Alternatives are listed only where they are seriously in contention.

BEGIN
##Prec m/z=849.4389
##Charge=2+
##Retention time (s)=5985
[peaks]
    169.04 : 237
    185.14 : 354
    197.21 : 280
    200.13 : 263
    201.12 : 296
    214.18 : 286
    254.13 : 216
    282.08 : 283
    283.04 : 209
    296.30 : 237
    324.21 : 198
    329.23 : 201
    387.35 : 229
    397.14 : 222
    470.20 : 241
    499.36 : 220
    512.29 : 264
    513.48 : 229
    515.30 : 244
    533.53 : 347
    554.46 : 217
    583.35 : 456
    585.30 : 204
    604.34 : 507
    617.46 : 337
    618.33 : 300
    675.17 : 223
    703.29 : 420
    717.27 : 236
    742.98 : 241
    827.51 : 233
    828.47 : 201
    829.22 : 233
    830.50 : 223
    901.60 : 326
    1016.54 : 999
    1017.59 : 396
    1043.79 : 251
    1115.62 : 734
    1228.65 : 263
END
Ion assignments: 533.53: y5, 604.34: y6, 717.27: y7, 830.50: y8, 901.60: y9, 1016.54: y10, 1115.62: y11, 1228.65: y12, 470.20: b5, 583.35: b6, 329.23: y3-H2O, 515.30: y5-H2O, 169.04: b2-H2O, 1017.59: y10 iso1
Matches:
#1 GEDPALVDALLAADTAR	99%
Modifications: none
Elemental formula: C72H120N20O27
Mass error: +0.0 ppm
Explained intensity: 45%
Bond coverage: 8 of 16
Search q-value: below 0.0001
Protein match: Serine--tRNA ligase (serS, A0R638)
Protein positions: 22-38
Organism: Mycolicibacterium smegmatis
Precursor neutral mass: 1696.863 Da
Order not fixed by the main ion series: G1-A5, A13-R17

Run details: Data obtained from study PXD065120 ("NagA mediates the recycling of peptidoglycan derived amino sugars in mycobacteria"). Sample organism: Mycolicibacterium smegmatis. Conditions of this sample: material: whole cells; medium: Middlebrook 7H9; time: mid-exponential phase (OD600 0.8); genotype: nagA deletion mutant. The proteins had been digested by trypsin. MS instrument: Orbitrap Fusion. Fragment m/z values are accurate only to about 0.5.